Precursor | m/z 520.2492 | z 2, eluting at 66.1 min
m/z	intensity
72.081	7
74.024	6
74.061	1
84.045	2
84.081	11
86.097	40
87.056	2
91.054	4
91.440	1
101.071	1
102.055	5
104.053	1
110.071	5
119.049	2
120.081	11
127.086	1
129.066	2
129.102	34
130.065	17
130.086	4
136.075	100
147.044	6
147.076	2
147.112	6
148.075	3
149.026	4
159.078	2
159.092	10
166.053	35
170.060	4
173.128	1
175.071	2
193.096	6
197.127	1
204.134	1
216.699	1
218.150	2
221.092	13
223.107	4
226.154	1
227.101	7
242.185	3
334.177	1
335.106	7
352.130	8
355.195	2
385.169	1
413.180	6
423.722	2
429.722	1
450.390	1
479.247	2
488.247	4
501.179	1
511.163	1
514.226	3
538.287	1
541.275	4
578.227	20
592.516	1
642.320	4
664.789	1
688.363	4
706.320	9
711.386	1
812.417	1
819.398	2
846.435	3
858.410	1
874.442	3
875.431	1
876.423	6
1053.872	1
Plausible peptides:
#1 YGIKPEWM[Oxidation], probability 99%
Molecular formula: C49H70N10O13S
Calculated mass: 1038.4845 Da
Precursor mass error: -0.6 ppm
Explained intensity: 65%
Bonds covered: 6 of 7
Observed mass: 1038.484 Da
Order not shown by the fragments: P5-E6
Assignments:
y1 166.053
y2 352.130
y4 578.227
y5 706.320
y6 819.398
y7 876.423
b2 221.092
b3 334.177
b6 688.363
b7 874.442
y4-64 514.226
y5-64 642.320
y7-18 858.410
a2 193.096
p-64(2+) 488.247
int(KP) 226.154
int(PE) 227.101
int(IK) 242.185
int(KPE) 355.195
int(PEW) 413.180
int(KPEW) 541.275
immonium E-18 84.045
immonium K-17 84.081
immonium L/I 86.097
immonium E 102.055
immonium M 104.053
immonium Y 136.075
immonium W 159.092

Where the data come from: Material from Homo sapiens was analysed. Sample details: strain: K562; treatment: none (nuclear proteome); extract: nuclear extract, FASP digest; method: label-free, SAX fractionation; fraction: SAX pH 5. The technique used to fragment the peptides was HCD.